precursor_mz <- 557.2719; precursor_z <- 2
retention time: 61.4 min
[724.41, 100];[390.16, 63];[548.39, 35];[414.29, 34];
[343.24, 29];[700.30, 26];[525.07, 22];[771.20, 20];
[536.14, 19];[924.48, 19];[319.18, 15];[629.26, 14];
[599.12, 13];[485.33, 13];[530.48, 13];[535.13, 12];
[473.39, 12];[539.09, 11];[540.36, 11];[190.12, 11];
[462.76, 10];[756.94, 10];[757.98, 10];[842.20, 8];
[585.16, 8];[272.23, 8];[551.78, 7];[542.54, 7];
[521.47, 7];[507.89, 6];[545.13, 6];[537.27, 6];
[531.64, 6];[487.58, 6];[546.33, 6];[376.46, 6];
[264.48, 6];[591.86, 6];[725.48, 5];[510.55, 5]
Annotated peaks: y3 = 343.24 | y4 = 414.29 | y5 = 485.33 | y8 = 724.41 | y10 = 924.48 | y10 2+ = 462.76 | b1 = 190.12 | b2 = 319.18 | b3 = 390.16 | b6 = 629.26 | b7 = 700.30 | prec-H2O 2+ = 548.39 | y8 M+1 = 725.48
Best candidate: (+42.01)-M(+15.99)EAPAAAAPAR (prob. 0.99)
Mods: acetylation on the N-terminus and oxidation on M1
Precursor error: +0.7 ppm
Share of listed intensity explained: 59%
Backbone bonds with an ion: 6 of 10
Protein: 40S ribosomal protein S19-1 (PAPYR_9405, A0ABQ8UC38)
Precursor neutral mass: 1112.529 Da
Stretches of unproven order: P4-A6, P9-R11

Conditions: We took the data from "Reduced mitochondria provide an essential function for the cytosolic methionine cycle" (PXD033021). Sample origin: Paratrimastix pyriformis. Experimental condition: material: cells; tmt channels: differential centrifugation subcellular fractions (LOPIT). Proteolysis was carried out with trypsin. For these measurements the instrument was Orbitrap Fusion and fragmentation was done by CID. Low-resolution MS/MS; allow 0.5 m/z on fragment masses.